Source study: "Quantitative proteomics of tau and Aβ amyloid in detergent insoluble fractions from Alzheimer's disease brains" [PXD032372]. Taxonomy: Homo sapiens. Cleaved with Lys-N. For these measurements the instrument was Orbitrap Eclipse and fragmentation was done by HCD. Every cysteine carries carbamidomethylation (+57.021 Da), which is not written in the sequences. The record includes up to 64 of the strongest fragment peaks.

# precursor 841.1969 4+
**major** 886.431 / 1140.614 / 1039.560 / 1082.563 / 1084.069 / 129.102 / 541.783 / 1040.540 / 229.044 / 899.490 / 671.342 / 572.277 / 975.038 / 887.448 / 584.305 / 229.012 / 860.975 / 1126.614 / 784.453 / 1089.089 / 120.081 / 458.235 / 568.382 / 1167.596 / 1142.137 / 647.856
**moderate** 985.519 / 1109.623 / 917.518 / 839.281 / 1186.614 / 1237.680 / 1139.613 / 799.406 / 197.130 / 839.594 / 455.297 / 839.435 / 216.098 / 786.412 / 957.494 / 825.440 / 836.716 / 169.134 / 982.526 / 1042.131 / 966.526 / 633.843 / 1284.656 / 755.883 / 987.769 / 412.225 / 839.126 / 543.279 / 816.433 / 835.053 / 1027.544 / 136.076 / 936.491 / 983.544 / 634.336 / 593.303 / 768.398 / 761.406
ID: KGVGIISEGNETVEDIAARLNIPVSQVNPRDA
How sure: confident
Modifications: none | Formula: C143H241N43O50 | Error: -1.6 ppm | Share of listed intensity explained: 57% | Observed mass: 3360.758 Da | Residues the ladder does not order: K1-I5, S7-E8, G9-E11, A17-N21, P29-A32
Peaks accounted for:
886.431,y8
1140.614,b22(2+)
1039.560,y19(2+)
1082.563,y10
1084.069,b21(2+)
541.783,y10(2+)
671.342,y6
572.277,y5
975.038,y18(2+)
584.305,b12-H2O(2+)
860.975,y16(2+)
784.453,b8
1089.089,y20(2+)
458.235,y4
568.382,b6
1167.596,b12-H2O
985.519,y9
917.518,y17(2+)
1139.613,y21(2+)
799.406,y7
197.130,internal-PV
455.297,b5
216.098,internal-SQ
169.134,internal-PV-CO
966.526,y18-NH3(2+)
633.843,b13-H2O(2+)
755.883,b15-H2O(2+)
634.336,b13-NH3(2+)
593.303,b12(2+)